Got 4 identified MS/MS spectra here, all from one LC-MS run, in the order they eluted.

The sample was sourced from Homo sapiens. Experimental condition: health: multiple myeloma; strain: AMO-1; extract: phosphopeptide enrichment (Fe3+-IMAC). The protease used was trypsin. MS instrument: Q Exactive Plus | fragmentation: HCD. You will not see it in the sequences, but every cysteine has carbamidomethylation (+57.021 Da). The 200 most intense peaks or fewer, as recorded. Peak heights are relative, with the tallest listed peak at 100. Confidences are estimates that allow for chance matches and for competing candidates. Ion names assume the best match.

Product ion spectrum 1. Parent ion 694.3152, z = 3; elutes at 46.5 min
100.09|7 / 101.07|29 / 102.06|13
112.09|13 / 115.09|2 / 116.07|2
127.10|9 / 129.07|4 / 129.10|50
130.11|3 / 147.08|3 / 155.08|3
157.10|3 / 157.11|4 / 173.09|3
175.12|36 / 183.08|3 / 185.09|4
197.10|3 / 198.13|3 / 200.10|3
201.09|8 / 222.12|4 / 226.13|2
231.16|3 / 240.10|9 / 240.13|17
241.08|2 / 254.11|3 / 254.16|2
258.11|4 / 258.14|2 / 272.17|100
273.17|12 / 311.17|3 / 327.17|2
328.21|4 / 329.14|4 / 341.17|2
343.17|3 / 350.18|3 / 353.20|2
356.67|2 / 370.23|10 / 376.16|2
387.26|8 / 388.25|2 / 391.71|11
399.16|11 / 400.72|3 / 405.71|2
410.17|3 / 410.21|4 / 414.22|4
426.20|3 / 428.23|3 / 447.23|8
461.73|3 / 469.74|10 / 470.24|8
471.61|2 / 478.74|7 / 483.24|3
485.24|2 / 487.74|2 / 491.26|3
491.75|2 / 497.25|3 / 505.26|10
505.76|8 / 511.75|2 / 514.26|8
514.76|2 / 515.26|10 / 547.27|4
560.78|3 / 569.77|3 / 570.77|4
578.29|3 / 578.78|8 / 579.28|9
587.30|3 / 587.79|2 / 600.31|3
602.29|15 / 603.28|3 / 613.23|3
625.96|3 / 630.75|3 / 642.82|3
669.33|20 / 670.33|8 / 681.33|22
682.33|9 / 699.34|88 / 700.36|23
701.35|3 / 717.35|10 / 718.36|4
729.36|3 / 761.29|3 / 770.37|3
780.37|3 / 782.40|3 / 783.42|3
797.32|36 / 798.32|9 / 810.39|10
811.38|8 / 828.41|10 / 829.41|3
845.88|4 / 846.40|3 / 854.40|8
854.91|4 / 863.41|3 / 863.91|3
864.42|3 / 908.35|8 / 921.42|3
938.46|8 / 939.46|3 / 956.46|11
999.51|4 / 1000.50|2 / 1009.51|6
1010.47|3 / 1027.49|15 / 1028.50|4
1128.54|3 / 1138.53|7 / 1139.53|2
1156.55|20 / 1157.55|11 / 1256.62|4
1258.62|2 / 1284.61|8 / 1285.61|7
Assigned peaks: y_1 +R at 175.12, y_2 +P at 272.17, y_5 +SSS(+79.97) at 613.23, y_7 +PS at 797.32, y_7 2+ at 399.16, b_2 +EK at 258.14, b_5 +ADR at 600.31, b_6 +E at 729.36, b_7 +V at 828.41, b_8 +Q at 956.46, b_8 2+ at 478.74, b_9 2+ +A at 514.26, b_10 +E at 1156.55, b_10 2+ at 578.78, b_11 +Q at 1284.61, b_11 2+ at 642.82, y_1-H2O at 157.11, y_2-H2O at 254.16, y_4-H3PO4 at 428.23, y_5-H3PO4 at 515.26, y_6-H3PO4 at 602.29, y_7-H3PO4 at 699.34, y_7-H3PO4 2+ at 350.18, y_8-NH3 at 908.35, y_10-H3PO4 at 1027.49, y_14-H3PO4 2+ at 770.37, y_16-H3PO4 2+ at 863.41, b_2-H2O at 240.13, b_3-H2O at 311.17, b_4-H2O at 426.20, b_7-H2O at 810.39, b_7-NH3 at 811.38, b_7-H2O 2+ at 405.71, b_8-H2O at 938.46, b_8-H2O 2+ at 469.74, b_9-H2O at 1009.51, b_9-NH3 at 1010.47, b_9-H2O 2+ at 505.26, b_10-H2O at 1138.53, b_10-H2O 2+ at 569.77, b_12-H2O 2+ at 682.33, a_1 at 102.06, a_6 at 701.35, a_11 at 1256.62, PS-CO internal at 157.10, AE-CO internal at 173.09, AE-H2O internal at 183.08, PS internal at 185.09, QA internal at 200.10, AE internal at 201.09, EQ-H2O internal at 240.10, EQ internal at 258.11, QAE internal at 329.14, ADR internal at 343.17, imm Q at 101.07, imm R-NH3 at 112.09, y_2 isotope at 273.17, b_8-H2O 2+ isotope at 470.24, b_9-H2O 2+ isotope at 505.76, b_9 2+ isotope at 514.76, b_10 2+ isotope at 579.28, y_7 isotope at 798.32, b_7 isotope at 829.41, y_16-H3PO4 2+ isotope at 863.91, y_16-H3PO4 2+ 2nd isotope at 864.42, b_8-H2O isotope at 939.46, y_10-H3PO4 isotope at 1028.50, b_10-H2O isotope at 1139.53, b_11 isotope at 1285.61
Matches:
1. EKADREVQAEQPSSSS(+79.97)PR | probable
2. EKADREVQAEQPSSS(+79.97)SPR | outside chance

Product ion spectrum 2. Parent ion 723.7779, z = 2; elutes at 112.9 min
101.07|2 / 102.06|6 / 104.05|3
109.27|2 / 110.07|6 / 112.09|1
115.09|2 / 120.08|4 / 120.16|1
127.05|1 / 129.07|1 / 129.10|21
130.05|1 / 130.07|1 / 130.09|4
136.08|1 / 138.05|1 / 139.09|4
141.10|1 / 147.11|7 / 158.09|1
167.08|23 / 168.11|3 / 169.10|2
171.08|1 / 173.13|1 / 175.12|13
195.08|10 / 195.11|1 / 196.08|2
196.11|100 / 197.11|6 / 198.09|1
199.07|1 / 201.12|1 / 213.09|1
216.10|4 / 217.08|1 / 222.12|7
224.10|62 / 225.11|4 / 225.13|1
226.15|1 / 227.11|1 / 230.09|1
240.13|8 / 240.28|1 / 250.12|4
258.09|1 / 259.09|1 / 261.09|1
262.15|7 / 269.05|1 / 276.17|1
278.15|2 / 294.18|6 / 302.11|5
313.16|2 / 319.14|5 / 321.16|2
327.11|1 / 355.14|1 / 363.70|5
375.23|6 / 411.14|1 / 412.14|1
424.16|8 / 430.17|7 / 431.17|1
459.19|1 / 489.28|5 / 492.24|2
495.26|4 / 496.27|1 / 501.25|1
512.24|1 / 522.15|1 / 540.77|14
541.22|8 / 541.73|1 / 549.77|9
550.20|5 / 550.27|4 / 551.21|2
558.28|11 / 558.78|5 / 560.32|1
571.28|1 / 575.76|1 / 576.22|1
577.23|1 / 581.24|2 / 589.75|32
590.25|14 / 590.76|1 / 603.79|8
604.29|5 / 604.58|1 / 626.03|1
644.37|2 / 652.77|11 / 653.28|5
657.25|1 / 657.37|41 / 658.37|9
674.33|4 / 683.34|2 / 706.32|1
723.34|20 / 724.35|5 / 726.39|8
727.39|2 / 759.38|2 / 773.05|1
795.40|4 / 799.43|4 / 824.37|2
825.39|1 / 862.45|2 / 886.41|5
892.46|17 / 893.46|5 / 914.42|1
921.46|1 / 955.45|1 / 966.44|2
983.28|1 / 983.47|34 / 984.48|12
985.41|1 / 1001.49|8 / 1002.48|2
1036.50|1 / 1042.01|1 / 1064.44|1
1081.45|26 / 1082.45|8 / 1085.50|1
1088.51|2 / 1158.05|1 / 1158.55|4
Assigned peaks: y_1 +R at 175.12, y_2 +S at 262.15, y_3 +L at 375.23, y_4 +N at 489.28, y_5 +A at 560.32, y_6 +P at 657.37, y_7 +S(+79.97) at 824.37, y_9 +PC at 1081.45, y_10 2+ +P at 589.75, b_2 +TS(+79.97) at 269.05, y_1-NH3 at 158.09, y_7-H3PO4 at 726.39, y_7-H3PO4 2+ at 363.70, y_8-H3PO4 at 886.41, y_9-H3PO4 at 983.47, y_9-H3PO4 2+ at 492.24, y_10-H3PO4 2+ at 540.77, y_10-NH3 2+ at 581.24, b_2-H3PO4 at 171.08, PPC internal at 355.14, imm R-NH3 at 112.09, y_10 2+ isotope at 590.25, y_10 2+ 2nd isotope at 590.76, y_6 isotope at 658.37, y_9-H3PO4 isotope at 984.48, y_9 isotope at 1082.45
Matches:
1. TS(+79.97)PPCS(+79.97)PANLSR | probable
2. T(+79.97)SPPCS(+79.97)PANLSR | outside chance

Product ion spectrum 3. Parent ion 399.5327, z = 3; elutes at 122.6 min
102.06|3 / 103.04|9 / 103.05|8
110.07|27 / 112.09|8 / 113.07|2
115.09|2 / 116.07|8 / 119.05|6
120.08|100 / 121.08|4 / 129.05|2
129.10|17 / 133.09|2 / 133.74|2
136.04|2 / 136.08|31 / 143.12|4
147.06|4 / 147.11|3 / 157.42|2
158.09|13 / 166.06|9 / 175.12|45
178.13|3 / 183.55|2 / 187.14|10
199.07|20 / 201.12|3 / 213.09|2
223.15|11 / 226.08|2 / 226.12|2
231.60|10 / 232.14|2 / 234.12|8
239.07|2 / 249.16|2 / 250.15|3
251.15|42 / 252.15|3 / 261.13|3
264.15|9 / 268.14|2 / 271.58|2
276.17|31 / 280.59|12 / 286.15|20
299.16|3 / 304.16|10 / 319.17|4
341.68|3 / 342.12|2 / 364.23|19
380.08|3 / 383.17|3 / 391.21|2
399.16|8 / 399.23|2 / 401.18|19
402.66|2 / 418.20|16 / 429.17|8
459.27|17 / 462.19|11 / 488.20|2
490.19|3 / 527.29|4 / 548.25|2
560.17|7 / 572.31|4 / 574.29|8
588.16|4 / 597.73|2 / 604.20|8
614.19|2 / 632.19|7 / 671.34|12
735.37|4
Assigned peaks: y_1 +R at 175.12, y_2 +T at 276.17, b_2 +LH at 251.15, b_3 +L at 364.23, b_4 +Y at 527.29, b_4 2+ at 264.15, y_1-NH3 at 158.09, y_5-H3PO4 at 572.31, a_2 at 223.15, imm H at 110.07, imm R-NH3 at 112.09, imm Y at 136.08, b_2 isotope at 252.15
Matches:
1. LHLYNS(+79.97)LTR | probable

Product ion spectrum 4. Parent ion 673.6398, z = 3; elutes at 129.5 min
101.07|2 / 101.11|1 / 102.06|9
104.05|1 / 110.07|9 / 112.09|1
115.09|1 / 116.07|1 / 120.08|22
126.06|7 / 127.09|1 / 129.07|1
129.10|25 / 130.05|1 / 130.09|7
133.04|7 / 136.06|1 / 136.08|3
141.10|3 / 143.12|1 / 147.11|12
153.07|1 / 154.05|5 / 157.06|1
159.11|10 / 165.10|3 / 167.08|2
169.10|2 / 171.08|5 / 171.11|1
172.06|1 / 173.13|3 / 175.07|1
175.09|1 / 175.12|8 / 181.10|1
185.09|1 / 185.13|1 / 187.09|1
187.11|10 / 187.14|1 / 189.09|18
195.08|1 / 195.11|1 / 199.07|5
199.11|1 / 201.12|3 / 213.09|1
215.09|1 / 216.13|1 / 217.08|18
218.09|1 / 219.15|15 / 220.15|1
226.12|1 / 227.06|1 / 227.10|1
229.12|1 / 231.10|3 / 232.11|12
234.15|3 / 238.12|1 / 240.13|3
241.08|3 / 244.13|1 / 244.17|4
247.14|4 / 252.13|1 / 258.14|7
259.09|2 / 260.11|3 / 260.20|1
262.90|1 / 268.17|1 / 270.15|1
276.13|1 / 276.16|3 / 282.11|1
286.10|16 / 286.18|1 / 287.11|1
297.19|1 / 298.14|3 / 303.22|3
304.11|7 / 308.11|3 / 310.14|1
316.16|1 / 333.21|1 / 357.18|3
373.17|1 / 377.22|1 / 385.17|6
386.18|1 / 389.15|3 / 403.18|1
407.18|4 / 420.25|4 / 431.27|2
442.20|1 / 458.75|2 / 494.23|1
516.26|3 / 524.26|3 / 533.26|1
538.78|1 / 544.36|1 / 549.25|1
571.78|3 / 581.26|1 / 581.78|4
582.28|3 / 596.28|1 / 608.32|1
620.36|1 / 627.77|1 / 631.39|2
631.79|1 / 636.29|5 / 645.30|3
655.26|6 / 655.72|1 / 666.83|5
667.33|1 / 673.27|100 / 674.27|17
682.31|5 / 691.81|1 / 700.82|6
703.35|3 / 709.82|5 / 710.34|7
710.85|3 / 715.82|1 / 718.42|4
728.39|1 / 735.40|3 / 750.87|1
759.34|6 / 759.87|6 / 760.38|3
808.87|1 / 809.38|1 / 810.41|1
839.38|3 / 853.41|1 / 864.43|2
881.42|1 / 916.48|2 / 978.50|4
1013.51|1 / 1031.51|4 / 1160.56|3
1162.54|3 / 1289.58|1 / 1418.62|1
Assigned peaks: y_1 +K at 147.11, y_2 +E at 276.16, y_4 +SM at 494.23, y_5 +S at 581.26, y_6 +T at 682.31, y_7 +K at 810.41, y_9 +PA at 978.50, y_13 2+ at 715.82, y_14 2+ +S at 759.34, y_15 2+ +V at 808.87, b_2 +SE at 217.08, b_3 +S at 304.11, b_4 +V at 403.18, y_1-H2O at 129.10, y_1-NH3 at 130.09, y_2-H2O at 258.14, y_8-NH3 at 864.43, y_10-H3PO4 2+ at 524.26, y_11-H3PO4 at 1162.54, y_11-H3PO4 2+ at 581.78, y_13-H3PO4 2+ at 666.83, y_14-H3PO4 2+ at 710.34, y_15-H3PO4 2+ at 759.87, b_2-H2O at 199.07, b_3-H2O at 286.10, b_4-H2O at 385.17, a_2 at 189.09, VSG-H2O internal at 226.12, VSG internal at 244.13, SVV-H2O internal at 268.17, SVV internal at 286.18, PAK internal at 297.19, SGLD internal at 373.17, imm K at 101.11, imm E at 102.06, imm M at 104.05, b_2 isotope at 218.09, b_3-H2O isotope at 287.11, b_4-H2O isotope at 386.18, y_11-H3PO4 2+ isotope at 582.28, y_13-H3PO4 2+ isotope at 667.33, y_14-H3PO4 2+ isotope at 710.85, y_15-H3PO4 2+ isotope at 760.38
Matches:
1. SESVVSGLDS(+79.97)PAKTSSMEK | secure